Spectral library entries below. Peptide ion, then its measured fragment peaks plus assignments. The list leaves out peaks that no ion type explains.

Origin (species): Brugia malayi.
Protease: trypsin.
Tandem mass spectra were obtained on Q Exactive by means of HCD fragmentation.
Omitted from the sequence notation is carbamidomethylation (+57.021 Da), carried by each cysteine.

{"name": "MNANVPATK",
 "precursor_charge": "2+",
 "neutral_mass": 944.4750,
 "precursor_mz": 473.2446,
 "mz_values": [104.053, 129.102, 130.086, 141.102, 147.113, 158.092, 169.097, 173.092, 186.087, 218.095, 229.064, 230.150, 246.090, 248.160, 252.134, 270.145, 285.155, 300.130, 317.127, 319.197, 398.240, 414.144, 416.250, 464.731, 513.210, 515.317, 629.361, 700.398, 797.414, 814.441],
 "intensity_values": [999, 218, 113, 115, 189, 73, 214, 32, 285, 48, 215, 117, 401, 330, 30, 171, 53, 80, 77, 80, 106, 93, 921, 83, 30, 150, 194, 496, 58, 344],
 "annotation": ["imm(M)", "y1-H2O", "y1-NH3", "internal PA-CO", "y1", "internal NA-CO", "internal PA", "internal AT", "internal NA", "a2", "b2-NH3", "y2-H2O", "b2", "y2", "internal PAT-H2O", "internal PAT", "internal ANV", "internal NAN", "b3", "y3", "y4-H2O", "b4-NH3", "y4", "precursor-NH3++", "b5-NH3", "y5", "y6", "y7", "y8-NH3", "y8"]}
Confidence in the match: 99%

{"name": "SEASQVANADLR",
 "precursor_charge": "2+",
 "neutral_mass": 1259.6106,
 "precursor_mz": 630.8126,
 "mz_values": [101.071, 102.055, 158.092, 159.076, 175.118, 186.087, 189.086, 199.071, 216.097, 217.081, 270.107, 271.175, 287.134, 288.118, 288.202, 386.202, 588.308, 659.344, 758.412, 886.470, 973.501, 1044.541],
 "intensity_values": [181, 130, 177, 102, 460, 129, 507, 117, 236, 922, 96, 116, 206, 234, 999, 138, 201, 691, 470, 186, 244, 156],
 "annotation": ["imm(Q)", "imm(E)", "y1-NH3", "internal AS", "y1", "internal AN", "a2", "b2-H2O", "internal SQ", "b2", "b3-H2O", "y2-NH3", "internal ASQ", "b3", "y2", "y3-NH3", "y5", "y6", "y7", "y8", "y9", "y10"]}
Confidence in the match: 99%